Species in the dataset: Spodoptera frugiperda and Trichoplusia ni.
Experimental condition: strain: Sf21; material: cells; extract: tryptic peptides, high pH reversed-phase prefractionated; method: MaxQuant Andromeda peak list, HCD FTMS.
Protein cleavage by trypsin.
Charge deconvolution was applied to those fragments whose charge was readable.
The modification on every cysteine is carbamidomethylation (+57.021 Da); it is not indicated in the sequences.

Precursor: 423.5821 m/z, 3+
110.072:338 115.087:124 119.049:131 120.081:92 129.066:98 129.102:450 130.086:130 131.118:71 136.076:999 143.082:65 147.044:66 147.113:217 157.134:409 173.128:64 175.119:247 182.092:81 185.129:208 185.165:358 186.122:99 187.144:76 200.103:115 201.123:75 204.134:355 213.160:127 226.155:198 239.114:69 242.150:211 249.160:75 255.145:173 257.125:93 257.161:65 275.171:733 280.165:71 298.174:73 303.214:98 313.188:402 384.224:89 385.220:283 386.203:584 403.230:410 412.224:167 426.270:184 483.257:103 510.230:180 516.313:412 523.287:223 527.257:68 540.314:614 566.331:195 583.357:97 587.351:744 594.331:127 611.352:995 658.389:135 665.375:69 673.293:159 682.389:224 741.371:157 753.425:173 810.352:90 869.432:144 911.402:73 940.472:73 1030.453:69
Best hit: KPSLNAAAIQAGK - very high
PTMs: none
Monoisotopic mass: 1267.7248 Da
Error: -0.3 ppm
Bond coverage: 11 of 12
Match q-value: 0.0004
Neutral mass: 1267.724 Da
Stretches of unproven order: K1-P2
Peak assignments: {"147.113": "y1", "204.134": "y2", "275.171": "y3", "403.230": "y4", "516.313": "y5", "587.351": "y6", "658.389": "y7", "226.155": "b2", "313.188": "b3", "426.270": "b4", "540.314": "b5", "611.352": "b6", "682.389": "b7", "753.425": "b8", "129.102": "y1-H2O", "130.086": "y1-NH3", "186.122": "y2-H2O", "257.161": "y3-H2O", "385.220": "y4-H2O", "386.203": "y4-NH3", "523.287": "b5-NH3", "583.357": "a6", "115.087": "internal-AA-CO", "129.066": "internal-AG", "143.082": "internal-AA", "157.134": "internal-AI-CO", "173.128": "internal-SL-CO", "185.129": "internal-AI", "200.103": "internal-QA", "201.123": "internal-SL", "242.150": "internal-IQ", "257.125": "internal-NAA", "280.165": "internal-PSL-H2O", "298.174": "internal-PSL", "384.224": "internal-AAIQ", "483.257": "internal-PSLNA"}